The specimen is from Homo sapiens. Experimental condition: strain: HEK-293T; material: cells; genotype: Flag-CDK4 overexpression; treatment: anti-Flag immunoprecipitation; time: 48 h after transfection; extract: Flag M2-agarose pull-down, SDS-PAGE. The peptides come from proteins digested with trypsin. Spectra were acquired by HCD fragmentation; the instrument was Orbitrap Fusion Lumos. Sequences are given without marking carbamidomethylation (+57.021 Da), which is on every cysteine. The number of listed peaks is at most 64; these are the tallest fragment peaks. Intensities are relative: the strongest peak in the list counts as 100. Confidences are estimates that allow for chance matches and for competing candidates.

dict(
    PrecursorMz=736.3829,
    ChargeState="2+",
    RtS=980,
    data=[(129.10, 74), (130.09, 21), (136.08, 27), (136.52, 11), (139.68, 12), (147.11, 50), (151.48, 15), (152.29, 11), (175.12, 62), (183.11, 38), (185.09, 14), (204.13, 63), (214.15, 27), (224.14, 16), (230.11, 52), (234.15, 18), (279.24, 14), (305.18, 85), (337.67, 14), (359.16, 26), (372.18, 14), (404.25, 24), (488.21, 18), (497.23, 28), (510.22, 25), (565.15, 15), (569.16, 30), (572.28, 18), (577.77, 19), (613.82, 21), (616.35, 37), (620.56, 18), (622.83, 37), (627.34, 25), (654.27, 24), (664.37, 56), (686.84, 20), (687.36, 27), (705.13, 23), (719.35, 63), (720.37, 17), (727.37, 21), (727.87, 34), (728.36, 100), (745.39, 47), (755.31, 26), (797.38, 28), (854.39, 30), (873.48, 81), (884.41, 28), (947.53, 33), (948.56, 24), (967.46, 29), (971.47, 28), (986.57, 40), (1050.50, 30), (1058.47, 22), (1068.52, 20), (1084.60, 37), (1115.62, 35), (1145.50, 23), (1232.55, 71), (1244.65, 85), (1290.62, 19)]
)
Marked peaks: no ion series assigned
Proposed sequence: not identified
Observed mass: 1470.751 Da